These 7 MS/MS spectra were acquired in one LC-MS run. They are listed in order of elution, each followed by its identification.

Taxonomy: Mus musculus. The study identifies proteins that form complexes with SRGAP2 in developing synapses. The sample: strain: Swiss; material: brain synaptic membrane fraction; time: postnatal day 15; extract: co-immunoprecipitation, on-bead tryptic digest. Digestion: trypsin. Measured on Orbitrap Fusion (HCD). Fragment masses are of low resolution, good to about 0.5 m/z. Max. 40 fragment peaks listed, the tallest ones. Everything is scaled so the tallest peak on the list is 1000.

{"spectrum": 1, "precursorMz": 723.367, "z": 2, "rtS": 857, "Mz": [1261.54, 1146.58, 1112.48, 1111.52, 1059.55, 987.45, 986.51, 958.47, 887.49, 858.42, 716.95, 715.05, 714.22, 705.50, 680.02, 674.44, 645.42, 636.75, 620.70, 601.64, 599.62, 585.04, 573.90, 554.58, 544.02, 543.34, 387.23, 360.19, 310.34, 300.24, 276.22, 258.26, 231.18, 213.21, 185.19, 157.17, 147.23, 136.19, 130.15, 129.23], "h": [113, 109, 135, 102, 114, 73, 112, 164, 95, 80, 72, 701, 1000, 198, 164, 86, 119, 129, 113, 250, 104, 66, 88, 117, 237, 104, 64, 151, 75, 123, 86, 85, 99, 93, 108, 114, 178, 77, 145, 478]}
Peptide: SPDSTANVRIEEK (0.99)
PTMs: none
Calculated monoisotopic mass: 1444.7158 Da
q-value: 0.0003
Species: Mus musculus
Interpreted peaks: y1-H2O (129.23), y1 (147.23), a2 (157.17), b2 (185.19), y2-H2O (258.26), y2 (276.22), b3 (300.24), y10 2+ (573.90), y5 (674.44), y12 2+ (680.02), prec-H2O 2+ (714.22), y7 (887.49), y8 (958.47), y9 (1059.55), y10 (1146.58), y11 (1261.54)

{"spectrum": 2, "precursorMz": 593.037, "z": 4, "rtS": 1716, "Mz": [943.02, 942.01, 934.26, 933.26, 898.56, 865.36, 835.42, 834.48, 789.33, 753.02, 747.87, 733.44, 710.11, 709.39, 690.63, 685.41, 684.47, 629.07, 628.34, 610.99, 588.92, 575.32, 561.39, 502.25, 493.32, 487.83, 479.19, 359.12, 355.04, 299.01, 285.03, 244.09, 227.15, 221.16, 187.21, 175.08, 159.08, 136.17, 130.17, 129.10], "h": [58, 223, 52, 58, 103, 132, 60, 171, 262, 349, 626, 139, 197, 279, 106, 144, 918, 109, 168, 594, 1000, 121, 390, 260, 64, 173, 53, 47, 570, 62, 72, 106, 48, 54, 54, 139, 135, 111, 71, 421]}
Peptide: KDGWSQYHFVASSSTIERDR (0.99)
PTMs: none
Calculated monoisotopic mass: 2368.1196 Da
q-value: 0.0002
Species: Mus musculus
Interpreted peaks: immonium Y (136.17), immonium W (159.08), y1 (175.08), b2-NH3 (227.15), b2 (244.09), y10 2+ (561.39), y4 or b9 2+ (575.32), y11 2+ (610.99), y16 3+ (628.34), y12 2+ (684.47), y17 3+ (690.63), y18 3+ (709.39), y13 2+ (753.02), y6 (789.33), y14 2+ (834.48), b7 (865.36), y15 2+ (898.56), y16 2+ (942.01)

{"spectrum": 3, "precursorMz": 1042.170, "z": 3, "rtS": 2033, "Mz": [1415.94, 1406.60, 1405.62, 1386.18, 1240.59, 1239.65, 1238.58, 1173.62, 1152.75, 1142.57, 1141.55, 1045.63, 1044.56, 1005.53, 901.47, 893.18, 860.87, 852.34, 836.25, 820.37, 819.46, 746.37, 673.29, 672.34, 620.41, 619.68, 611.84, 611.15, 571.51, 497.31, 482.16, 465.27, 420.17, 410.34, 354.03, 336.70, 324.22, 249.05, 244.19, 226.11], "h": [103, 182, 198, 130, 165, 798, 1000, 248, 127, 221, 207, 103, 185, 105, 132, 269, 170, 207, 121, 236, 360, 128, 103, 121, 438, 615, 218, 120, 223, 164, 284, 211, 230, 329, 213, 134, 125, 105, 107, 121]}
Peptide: M(ox)TPSGFQQQQQQPQQQPPPQPPQPQPR (0.90)
PTMs: oxidation on M1
Calculated monoisotopic mass: 3123.4945 Da
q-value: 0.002
Species: Mus musculus
Interpreted peaks: b2 (249.05), y7 2+ (410.34), y4 (497.31), y10 2+ (571.51), y11 2+ (619.68), y7 (819.46), y7 isotope (820.37), y15 2+ (860.87), y9 (1044.56), y9 isotope (1045.63), y10 (1141.55), y11 (1238.58), y11 isotope (1239.65), b12 (1405.62), b12 isotope (1406.60)

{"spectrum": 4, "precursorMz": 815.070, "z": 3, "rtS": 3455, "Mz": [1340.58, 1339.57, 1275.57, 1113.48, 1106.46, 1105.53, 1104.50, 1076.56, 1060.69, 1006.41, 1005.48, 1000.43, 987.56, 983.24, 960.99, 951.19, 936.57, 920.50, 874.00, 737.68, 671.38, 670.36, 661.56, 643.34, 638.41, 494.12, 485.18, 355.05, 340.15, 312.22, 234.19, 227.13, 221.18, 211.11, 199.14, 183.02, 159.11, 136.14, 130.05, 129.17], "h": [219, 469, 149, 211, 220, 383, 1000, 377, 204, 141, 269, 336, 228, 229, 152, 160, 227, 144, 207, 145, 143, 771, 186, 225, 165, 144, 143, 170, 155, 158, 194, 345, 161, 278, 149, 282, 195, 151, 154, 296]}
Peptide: GSQQYRALTVPELTQQM(ox)FDSK (0.90)
PTMs: oxidation on M17
Calculated monoisotopic mass: 2442.1849 Da
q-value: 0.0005
Interpreted peaks: y1-H2O (129.17), immonium Y (136.14), y2 (234.19), y5 (643.34), y11 2+ (670.36), b9-H2O (987.56), y8 (1000.43), b9 (1005.48), b9 isotope (1006.41), b10 (1104.50), y9 (1113.48), y11 (1339.57), y11 isotope (1340.58)

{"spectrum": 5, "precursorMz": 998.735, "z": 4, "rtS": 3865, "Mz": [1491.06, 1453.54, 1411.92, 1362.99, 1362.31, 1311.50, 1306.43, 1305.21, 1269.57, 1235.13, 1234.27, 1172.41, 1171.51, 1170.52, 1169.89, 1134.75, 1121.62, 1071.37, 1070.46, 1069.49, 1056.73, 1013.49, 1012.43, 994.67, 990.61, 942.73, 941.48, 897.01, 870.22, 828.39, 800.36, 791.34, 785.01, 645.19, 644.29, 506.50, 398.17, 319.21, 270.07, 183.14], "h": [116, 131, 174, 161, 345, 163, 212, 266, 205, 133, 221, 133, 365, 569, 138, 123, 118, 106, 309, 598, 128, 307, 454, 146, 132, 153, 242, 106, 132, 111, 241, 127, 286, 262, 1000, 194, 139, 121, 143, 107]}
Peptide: YLRSVGDGETVEFDVVEGEKGAEAANVTGPDGVPVEGSR (0.90)
PTMs: none
Calculated monoisotopic mass: 3990.9083 Da
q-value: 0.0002
Interpreted peaks: y3 (319.21), y6 (644.29), y6 isotope (645.19), b14 2+ (785.01), b7 (791.34), y8 (800.36), y17 2+ (828.39), b27 3+ (941.48), y10 (1012.43), y10 isotope (1013.49), y11 (1069.49), y11 isotope (1070.46), b22 2+ (1169.89), y12 (1170.52), y12 isotope (1171.51), b23 2+ (1234.27), y13 (1269.57), b25 2+ (1305.21), b26 2+ (1362.31), b27 2+ (1411.92), b13 (1453.54), b29 2+ (1491.06)

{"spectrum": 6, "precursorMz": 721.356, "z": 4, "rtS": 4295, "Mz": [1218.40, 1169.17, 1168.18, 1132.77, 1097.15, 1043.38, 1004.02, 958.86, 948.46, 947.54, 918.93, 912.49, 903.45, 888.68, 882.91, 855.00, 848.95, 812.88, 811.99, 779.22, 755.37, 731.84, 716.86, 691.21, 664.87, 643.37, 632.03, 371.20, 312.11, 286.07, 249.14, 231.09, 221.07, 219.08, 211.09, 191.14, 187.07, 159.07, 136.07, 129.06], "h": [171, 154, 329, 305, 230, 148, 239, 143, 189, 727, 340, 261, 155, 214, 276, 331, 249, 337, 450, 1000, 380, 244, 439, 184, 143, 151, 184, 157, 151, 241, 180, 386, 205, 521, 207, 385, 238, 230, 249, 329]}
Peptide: M(ox)ATEVAADALGEEWKGYVVRISGGNDK (0.90)
PTMs: oxidation on M1
Calculated monoisotopic mass: 2881.3916 Da
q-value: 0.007
Species: Mus musculus
Interpreted peaks: y1-H2O (129.06), immonium Y (136.07), immonium W (159.07), a2 (191.14), b2 (219.08), y17 3+ (632.03), prec-H2O 4+ (716.86), y20 3+ or b20 3+ (731.84), y21 3+ (755.37), y22 3+ (779.22), y26 3+ (912.49), y16 2+ (918.93), y17 2+ (947.54), y18 2+ (1004.02), y20 2+ or b20 2+ (1097.15), y21 2+ (1132.77), y22 2+ (1168.18)

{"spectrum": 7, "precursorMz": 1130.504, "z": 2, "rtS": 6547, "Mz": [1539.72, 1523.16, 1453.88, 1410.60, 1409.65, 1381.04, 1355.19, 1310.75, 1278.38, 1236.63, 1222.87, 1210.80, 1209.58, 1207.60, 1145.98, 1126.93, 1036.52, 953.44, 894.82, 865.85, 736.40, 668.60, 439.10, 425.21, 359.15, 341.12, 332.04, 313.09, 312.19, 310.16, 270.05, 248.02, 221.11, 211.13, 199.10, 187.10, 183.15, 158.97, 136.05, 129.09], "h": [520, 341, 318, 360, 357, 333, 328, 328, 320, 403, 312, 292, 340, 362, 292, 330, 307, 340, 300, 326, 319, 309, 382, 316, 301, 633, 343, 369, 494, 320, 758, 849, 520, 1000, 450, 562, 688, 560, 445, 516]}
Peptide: SVTAFFTWLREAEEESEDN (0.90)
PTMs: none
Calculated monoisotopic mass: 2258.9968 Da
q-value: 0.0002
Species: Mus musculus
Interpreted peaks: b2 (187.10), y2 (248.02), b3-H2O (270.05), b4-H2O (341.12), b4 (359.15), b7-H2O (736.40), y10 (1207.60), b10 (1209.58), b12 (1409.65), b12 isotope (1410.60)